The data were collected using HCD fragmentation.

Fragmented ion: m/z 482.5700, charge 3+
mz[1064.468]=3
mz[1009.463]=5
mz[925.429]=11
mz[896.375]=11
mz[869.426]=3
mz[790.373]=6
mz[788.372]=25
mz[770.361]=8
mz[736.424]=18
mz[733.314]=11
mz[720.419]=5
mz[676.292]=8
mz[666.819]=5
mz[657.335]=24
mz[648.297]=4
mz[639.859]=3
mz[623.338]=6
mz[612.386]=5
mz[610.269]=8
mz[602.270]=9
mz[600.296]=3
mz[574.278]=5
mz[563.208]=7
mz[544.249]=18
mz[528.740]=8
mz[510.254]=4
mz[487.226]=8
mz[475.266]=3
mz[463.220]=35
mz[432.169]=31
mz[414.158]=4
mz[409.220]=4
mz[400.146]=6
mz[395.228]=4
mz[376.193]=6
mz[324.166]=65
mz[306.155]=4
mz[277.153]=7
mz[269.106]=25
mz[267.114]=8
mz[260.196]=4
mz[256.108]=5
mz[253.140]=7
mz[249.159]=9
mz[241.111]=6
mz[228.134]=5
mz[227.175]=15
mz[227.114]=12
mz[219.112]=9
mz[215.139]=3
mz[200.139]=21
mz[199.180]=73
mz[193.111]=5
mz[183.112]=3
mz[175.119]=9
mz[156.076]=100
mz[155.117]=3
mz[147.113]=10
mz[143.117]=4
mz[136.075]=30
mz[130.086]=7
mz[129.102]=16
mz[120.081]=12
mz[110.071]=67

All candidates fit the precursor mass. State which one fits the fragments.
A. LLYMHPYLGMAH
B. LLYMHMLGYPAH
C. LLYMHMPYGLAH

Pick B, LLYMHMLGYPAH. The number of matched b and y ions is 9 for A, 13 for B and 10 for C.

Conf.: 99%
Fragment matches:
| m/z | ion |
|---|---|
| 156.076 | y1+ |
| 199.180 | a2+ |
| 110.071 | imm H |
| 324.166 | y3+ |
| 463.220 | y8++ |
| 432.169 | YMH internal |
| 136.075 | imm Y |
| 269.106 | MH internal |
| 788.372 | y7+ |
| 657.335 | y6+ |
| 544.249 | y5+ |
| 227.175 | b2+ |
| 227.114 | y2+ |
| 925.429 | y8+ |
| 249.159 | LY-CO internal |
| 487.226 | y4+ |
| 610.269 | y10++ |
| 528.740 | y9++ |
| 563.208 | YMHM internal |
| 277.153 | LY internal |
| 400.146 | MHM internal |
| 241.111 | MH-CO internal |
| 666.819 | y11++ |
| 306.155 | y3-H2O+ |